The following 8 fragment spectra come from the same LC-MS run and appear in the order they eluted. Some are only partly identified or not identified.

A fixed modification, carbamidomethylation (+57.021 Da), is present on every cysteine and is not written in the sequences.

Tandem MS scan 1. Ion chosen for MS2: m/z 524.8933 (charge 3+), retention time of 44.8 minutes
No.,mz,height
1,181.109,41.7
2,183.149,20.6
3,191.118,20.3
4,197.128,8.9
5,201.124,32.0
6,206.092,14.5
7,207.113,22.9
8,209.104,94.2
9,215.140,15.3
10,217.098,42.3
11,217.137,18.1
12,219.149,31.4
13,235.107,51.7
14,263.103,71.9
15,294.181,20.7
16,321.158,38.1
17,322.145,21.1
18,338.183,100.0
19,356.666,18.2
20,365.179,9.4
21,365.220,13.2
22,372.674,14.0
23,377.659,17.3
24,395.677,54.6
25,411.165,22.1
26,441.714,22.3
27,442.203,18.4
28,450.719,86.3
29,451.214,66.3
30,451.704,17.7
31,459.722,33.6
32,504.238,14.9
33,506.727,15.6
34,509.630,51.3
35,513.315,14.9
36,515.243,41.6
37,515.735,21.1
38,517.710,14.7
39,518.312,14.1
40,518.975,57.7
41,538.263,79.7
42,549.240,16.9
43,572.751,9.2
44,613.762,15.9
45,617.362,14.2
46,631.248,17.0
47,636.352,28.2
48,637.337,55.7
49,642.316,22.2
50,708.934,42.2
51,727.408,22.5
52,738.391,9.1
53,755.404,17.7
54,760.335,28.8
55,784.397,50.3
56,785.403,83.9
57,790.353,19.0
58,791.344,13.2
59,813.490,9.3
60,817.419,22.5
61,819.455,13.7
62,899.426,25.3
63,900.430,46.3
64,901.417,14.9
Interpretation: no peptide assigned
Precursor neutral mass: 1571.658 Da

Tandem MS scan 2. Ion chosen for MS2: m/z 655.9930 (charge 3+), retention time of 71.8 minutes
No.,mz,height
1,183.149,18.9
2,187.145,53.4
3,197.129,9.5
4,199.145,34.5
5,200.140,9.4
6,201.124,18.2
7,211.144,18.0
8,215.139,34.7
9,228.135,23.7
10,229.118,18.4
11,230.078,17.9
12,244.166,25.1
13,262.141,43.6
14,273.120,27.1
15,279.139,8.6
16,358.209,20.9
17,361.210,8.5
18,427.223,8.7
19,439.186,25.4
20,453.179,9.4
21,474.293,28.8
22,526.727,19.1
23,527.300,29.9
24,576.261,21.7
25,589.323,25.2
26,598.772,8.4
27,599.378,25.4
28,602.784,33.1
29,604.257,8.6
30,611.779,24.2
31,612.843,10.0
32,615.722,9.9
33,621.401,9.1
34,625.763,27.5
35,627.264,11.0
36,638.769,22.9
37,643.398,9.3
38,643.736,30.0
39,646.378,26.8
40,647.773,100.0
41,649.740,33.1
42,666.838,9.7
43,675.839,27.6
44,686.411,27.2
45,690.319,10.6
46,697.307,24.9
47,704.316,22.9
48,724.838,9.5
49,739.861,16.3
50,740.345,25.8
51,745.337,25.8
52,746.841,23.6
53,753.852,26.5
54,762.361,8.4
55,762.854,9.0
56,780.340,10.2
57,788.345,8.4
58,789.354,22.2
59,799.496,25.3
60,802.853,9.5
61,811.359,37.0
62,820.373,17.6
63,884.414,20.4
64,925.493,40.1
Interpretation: VVSGGTDNHLFLVDLVDK and a calcium ion in place of two protons (+37.947 Da), position not fixed by the fragments
Assignment confidence: weak, 40%
Precursor neutral mass: 1964.957 Da
Peaks accounted for:
262.14 → y2+
199.15 → b2+
474.29 → y4+
589.32 → y5+
746.84 → b14++
884.41 → y16++
724.84 → y12-NH3++
453.18 → b9++
361.21 → y3+

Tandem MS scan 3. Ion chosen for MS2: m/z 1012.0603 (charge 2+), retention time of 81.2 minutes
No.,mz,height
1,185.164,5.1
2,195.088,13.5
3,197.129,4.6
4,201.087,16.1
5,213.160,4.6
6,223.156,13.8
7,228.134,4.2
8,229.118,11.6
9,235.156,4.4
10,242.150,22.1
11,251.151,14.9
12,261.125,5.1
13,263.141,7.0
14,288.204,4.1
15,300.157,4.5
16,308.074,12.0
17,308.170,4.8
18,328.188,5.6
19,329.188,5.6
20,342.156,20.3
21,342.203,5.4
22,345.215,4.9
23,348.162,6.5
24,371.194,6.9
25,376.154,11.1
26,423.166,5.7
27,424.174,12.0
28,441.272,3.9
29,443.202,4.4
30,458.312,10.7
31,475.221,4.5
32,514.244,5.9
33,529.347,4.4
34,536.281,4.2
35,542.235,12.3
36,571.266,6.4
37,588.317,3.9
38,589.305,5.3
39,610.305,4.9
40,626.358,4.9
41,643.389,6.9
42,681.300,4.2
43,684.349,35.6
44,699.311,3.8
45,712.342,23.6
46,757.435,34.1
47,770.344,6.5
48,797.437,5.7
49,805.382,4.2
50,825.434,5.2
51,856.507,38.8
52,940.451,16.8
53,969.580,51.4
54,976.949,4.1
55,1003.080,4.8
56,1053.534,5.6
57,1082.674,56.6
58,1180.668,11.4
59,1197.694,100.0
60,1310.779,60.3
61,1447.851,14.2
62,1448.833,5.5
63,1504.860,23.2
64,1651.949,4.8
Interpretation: AVAEFGHIDILVNNAGLIR with an M+1 precursor
Assignment confidence: very strong, 99%
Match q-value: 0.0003
Precursor neutral mass: 2022.106 Da (M+1 peak)
Peaks accounted for:
1197.69 → y11+
1310.78 → y12+
1082.67 → y10+
969.58 → y9+
856.51 → y8+
684.35 → a7+
757.44 → y7+
712.34 → b7+
1504.86 → y14+
242.15 → b3+
342.16 → internal FGH
940.45 → b9+
201.09 → internal AE
251.15 → internal HI
1447.85 → y13+
223.16 → internal HI-CO
195.09 → internal GH
229.12 → internal ID
1180.67 → y11-NH3+
458.31 → y4+
643.39 → y6+
371.19 → b4+
797.44 → a8+
1053.53 → b10+
342.20 → internal IDI
825.43 → b8+
185.16 → internal LV-CO
626.36 → y6-NH3+
308.17 → internal GHI
1651.95 → y15+
213.16 → internal LV
300.16 → internal VAE
529.35 → y5+
288.20 → y2+
441.27 → internal DILV

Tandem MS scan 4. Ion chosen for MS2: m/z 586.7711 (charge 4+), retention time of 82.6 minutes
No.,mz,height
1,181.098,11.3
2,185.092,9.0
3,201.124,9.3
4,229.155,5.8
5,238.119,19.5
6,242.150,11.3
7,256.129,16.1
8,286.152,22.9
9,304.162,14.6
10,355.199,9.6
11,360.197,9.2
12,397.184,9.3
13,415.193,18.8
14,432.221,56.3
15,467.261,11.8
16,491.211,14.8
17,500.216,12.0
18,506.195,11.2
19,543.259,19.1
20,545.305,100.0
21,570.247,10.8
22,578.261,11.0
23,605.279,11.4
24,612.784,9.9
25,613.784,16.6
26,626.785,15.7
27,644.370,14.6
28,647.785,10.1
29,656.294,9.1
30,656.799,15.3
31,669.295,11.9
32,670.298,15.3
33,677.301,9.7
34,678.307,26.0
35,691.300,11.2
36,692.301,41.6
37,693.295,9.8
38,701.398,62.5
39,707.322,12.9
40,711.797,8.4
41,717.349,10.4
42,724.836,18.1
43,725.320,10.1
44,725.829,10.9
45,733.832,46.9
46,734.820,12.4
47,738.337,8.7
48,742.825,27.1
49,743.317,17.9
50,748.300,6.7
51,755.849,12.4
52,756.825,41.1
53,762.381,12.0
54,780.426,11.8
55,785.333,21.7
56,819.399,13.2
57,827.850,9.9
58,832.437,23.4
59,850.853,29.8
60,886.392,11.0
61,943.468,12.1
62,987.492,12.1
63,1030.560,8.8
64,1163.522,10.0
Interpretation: MPSAVGYQPTLAEEMGVLQER, carrying a calcium ion in place of two protons (+37.947 Da) at an undetermined site
Assignment confidence: strong, 90%
Precursor neutral mass: 2343.055 Da
Peaks accounted for:
545.31 → y4+
701.40 → y6+
432.22 → y3+
832.44 → y7+
286.15 → y2-H2O+
238.12 → internal PSA-H2O
543.26 → b6+
415.19 → y3-NH3+
256.13 → internal PSA
656.80 → y11++
304.16 → y2+
644.37 → y5+
707.32 → y12++
755.85 → y13++
943.47 → y8-H2O+
355.20 → internal PSAV

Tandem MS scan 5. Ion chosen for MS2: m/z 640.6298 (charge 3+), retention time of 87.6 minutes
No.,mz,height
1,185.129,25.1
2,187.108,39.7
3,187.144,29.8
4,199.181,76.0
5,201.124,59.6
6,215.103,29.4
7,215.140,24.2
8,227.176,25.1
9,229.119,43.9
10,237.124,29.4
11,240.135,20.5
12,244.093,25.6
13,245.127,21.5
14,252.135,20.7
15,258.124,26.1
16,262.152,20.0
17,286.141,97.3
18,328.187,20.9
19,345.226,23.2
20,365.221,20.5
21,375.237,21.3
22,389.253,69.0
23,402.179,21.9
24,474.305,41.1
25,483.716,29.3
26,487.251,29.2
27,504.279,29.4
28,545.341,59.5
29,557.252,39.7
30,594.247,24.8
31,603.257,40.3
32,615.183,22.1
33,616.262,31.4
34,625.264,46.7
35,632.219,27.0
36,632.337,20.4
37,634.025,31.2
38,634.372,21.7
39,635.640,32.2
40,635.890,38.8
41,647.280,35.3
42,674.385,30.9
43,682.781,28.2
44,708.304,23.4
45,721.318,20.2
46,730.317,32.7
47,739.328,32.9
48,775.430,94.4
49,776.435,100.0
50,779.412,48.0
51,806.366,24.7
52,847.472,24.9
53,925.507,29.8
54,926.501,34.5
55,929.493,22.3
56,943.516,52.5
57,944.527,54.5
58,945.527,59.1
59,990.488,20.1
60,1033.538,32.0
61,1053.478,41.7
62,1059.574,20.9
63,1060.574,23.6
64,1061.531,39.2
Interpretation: GDIIIDGGNTFFQDTIR plus a calcium ion in place of two protons (+37.947 Da), site not determined
Assignment confidence: weak, 40%
Precursor neutral mass: 1918.868 Da
Peaks accounted for:
286.14 → b3+
389.25 → y3+
779.41 → y6+
647.28 → b6-H2O+
504.28 → y4+
487.25 → y4-NH3+
632.34 → y5+

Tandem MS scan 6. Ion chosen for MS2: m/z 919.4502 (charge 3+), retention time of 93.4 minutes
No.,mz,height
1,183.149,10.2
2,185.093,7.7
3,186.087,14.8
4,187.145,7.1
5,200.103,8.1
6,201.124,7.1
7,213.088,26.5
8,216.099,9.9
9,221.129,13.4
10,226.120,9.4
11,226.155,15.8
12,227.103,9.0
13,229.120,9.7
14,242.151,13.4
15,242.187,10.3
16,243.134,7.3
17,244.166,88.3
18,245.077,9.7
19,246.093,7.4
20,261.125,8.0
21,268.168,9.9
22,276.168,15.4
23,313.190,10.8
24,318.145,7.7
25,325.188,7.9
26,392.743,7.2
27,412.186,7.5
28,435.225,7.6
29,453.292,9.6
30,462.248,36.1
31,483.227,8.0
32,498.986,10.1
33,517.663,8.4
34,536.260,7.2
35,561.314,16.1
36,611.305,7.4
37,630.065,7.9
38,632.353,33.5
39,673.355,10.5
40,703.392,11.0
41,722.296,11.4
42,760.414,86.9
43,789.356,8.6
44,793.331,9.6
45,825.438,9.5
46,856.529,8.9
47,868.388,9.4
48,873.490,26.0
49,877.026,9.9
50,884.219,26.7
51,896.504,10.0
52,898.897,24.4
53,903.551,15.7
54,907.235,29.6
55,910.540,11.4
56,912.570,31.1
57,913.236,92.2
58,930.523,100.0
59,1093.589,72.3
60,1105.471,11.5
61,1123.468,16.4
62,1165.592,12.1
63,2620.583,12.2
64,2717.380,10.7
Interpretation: FTSEEQALQLANDSQYGLGAAVWTR with an M+1 precursor
Assignment confidence: strong, 85%
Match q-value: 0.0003
Precursor neutral mass: 2755.329 Da (M+1 peak)
Peaks accounted for:
930.52 → y9+
760.41 → y7+
1093.59 → y10+
462.25 → y3+
632.35 → y5+
873.49 → y8+
561.31 → y4+
276.17 → y2+
221.13 → a2+
242.15 → internal LGA
722.30 → b6+
703.39 → y6+
313.19 → internal QAL
793.33 → b7+
200.10 → internal GAA
318.15 → b3-H2O+

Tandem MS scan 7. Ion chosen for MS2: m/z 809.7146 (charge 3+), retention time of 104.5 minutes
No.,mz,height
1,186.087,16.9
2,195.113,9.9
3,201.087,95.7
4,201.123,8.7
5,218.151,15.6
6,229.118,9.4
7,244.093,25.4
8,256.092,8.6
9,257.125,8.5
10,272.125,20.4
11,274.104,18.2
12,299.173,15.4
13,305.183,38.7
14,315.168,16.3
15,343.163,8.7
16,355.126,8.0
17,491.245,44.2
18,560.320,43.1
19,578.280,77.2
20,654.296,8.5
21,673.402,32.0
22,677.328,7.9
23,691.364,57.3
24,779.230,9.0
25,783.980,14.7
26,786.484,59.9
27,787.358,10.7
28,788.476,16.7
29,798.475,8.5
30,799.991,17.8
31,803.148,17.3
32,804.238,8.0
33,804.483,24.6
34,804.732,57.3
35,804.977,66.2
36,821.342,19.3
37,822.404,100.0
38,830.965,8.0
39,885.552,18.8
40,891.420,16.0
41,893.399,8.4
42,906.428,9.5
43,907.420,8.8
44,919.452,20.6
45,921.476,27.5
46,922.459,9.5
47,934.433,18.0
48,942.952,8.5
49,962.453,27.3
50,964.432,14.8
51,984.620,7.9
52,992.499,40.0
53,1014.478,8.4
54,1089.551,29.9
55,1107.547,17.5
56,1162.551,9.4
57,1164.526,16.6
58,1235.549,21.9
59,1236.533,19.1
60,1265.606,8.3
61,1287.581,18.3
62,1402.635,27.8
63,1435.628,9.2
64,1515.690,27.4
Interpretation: AEAGDVANAILDGTDAVMLSGESAK, carrying a sodium ion in place of a proton (+21.982 Da) at an undetermined site
Assignment confidence: weak, 45%
Lower-ranked matches: AEAGDVANAIIDGTDAVMLSGESAK plus a sodium ion in place of a proton (+21.982 Da), site not determined - weak, 45%
The sequence fits with Ile and with Leu.
Precursor neutral mass: 2426.122 Da
Peaks accounted for for the leading candidate:
822.40 → y8+
201.09 → b2+
578.28 → y6+
691.36 → y7+
491.25 → y5+
992.50 → y10+
305.18 → y3+
1402.64 → y14+
921.48 → y9+
1515.69 → y15+
244.09 → internal AGD
272.13 → b3+
274.10 → internal GTD
934.43 → y19-NH3++
1107.55 → y11+
186.09 → internal AN
218.15 → y2+
299.17 → internal NAI
1162.55 → b12+
1435.63 → b15+
907.42 → y18++
343.16 → internal AGDV
201.12 → y2-NH3+
256.09 → internal GTD-H2O
942.95 → y19++
257.13 → internal ANA
1265.61 → y13+

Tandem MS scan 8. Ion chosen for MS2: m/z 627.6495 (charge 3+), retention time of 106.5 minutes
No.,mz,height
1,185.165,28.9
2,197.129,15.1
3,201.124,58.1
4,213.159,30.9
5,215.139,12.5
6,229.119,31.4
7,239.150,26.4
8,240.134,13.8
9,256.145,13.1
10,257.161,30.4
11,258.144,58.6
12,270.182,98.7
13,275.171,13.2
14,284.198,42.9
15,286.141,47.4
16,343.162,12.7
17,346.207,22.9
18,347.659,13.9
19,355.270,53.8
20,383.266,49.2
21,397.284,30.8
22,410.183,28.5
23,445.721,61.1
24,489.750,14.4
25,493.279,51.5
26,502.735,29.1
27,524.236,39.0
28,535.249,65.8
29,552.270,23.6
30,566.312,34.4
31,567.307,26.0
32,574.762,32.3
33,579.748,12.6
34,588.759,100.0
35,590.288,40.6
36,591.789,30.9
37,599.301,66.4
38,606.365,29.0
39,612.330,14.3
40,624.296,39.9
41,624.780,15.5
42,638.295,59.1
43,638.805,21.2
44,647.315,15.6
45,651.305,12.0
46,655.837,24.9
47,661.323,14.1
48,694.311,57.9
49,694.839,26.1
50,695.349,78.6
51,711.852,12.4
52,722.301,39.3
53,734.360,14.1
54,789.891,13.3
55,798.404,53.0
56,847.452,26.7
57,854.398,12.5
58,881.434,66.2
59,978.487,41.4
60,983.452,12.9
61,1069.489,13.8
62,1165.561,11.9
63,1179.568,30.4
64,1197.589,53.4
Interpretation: none found
Precursor neutral mass: 1879.927 Da

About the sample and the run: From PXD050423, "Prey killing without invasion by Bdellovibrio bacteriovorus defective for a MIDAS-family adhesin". Conditions of this sample: organism: Escherichia coli prey with Bdellovibrio bacteriovorus predator; strain: B. bacteriovorus HD100 Δbd0875 on E. coli S17-1; material: empty bdelloplasts enriched by Percoll gradient; genotype: predator deletion of bd0875 (MIDAS adhesin). Protein cleavage by trypsin. Spectra were recorded on Q Exactive using HCD fragmentation.